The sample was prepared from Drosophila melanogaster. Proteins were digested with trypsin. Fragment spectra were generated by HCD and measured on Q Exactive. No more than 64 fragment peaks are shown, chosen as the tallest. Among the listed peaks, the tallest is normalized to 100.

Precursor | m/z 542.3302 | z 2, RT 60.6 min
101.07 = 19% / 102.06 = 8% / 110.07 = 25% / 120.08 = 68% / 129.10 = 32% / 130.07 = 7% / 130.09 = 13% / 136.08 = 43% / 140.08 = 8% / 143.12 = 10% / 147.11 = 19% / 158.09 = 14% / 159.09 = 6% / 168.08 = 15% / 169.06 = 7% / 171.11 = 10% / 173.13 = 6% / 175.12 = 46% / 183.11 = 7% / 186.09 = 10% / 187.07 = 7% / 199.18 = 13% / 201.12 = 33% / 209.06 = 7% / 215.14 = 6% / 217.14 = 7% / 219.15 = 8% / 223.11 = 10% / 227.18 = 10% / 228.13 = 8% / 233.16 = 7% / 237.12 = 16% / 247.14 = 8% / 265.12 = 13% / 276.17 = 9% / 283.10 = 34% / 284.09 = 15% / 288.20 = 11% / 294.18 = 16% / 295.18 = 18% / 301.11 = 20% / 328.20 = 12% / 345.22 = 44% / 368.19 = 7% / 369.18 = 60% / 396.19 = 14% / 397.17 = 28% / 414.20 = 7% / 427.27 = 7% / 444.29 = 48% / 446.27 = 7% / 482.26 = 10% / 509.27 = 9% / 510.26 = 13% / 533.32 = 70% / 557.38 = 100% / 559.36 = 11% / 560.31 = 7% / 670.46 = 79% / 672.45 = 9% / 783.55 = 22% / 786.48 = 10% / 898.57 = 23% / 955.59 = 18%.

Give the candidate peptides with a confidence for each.
  QGDIILVGLR: high, 99%

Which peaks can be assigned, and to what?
{"101.07": "a1", "143.12": "GL-CO internal", "158.09": "a2", "168.08": "b2-H2O", "169.06": "b2-NH3", "171.11": "GL internal", "175.12": "y1", "186.09": "b2", "199.18": "II-CO internal", "227.18": "II internal", "283.10": "b3-H2O", "284.09": "b3-NH3", "288.20": "y2", "301.11": "b3", "328.20": "y3-NH3", "345.22": "y3", "396.19": "b4-H2O", "397.17": "b4-NH3", "414.20": "b4", "427.27": "y4-NH3", "444.29": "y4", "509.27": "b5-H2O", "510.26": "b5-NH3", "533.32": "prec-H2O^2+", "557.38": "y5", "670.46": "y6", "783.55": "y7", "898.57": "y8", "955.59": "y9"}

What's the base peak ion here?
m/z 557.38 is due to y5, that is, the last 5 residues (LVGLR), charge 1+.

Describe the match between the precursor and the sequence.
The theoretical value, m/z 542.3297, yields a relative error of +1.0 ppm.